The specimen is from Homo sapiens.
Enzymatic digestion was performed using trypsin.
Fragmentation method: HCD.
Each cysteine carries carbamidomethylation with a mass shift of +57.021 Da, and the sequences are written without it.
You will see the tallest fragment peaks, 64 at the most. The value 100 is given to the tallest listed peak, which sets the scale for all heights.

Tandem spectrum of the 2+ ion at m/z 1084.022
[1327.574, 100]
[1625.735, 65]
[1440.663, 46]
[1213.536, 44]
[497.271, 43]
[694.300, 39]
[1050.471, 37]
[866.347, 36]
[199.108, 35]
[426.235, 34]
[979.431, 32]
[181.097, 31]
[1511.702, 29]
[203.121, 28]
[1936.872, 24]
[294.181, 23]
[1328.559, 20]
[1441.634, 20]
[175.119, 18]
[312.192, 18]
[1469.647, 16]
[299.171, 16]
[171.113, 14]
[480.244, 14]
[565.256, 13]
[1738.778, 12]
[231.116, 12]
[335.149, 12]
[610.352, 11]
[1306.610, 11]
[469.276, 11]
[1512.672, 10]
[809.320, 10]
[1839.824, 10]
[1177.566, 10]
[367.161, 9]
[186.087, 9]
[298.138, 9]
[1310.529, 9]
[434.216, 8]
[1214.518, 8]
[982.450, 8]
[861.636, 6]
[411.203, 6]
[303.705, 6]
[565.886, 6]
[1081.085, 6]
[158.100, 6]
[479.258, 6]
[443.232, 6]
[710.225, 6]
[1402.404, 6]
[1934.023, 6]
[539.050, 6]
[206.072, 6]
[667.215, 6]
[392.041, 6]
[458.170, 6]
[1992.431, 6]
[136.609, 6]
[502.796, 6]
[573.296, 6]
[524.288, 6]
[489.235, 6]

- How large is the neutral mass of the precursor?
  2166.029 Da, i.e. (m/z − 1.00728) × 2.

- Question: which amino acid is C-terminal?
  Arginine, R.

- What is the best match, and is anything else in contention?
  MVPTINAINYALGN(deam)EMVCR 99%

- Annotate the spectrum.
  1327.574  y11
1625.735  y14
1440.663  y12
1213.536  y10
497.271  int PTINA
694.300  y5
1050.471  y9
866.347  y7
199.108  int PT
426.235  int PTIN
979.431  y8
181.097  int PT-H2O
1511.702  y13
203.121  a2
294.181  int PTI-H2O
175.119  y1
312.192  int PTI
299.171  int INA
171.113  int LG
565.256  y4
231.116  b2
335.149  y2
610.352  int PTINAI
809.320  y6
186.087  int NA
434.216  y3
411.203  b4-H2O
524.288  b5-H2O

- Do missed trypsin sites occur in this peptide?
  No.

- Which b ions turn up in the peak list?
  b2.

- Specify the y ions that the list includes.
  y1, y2, y3, y4, y5, y6, y7, y8, y9, y10, y11, y12, y13 and y14.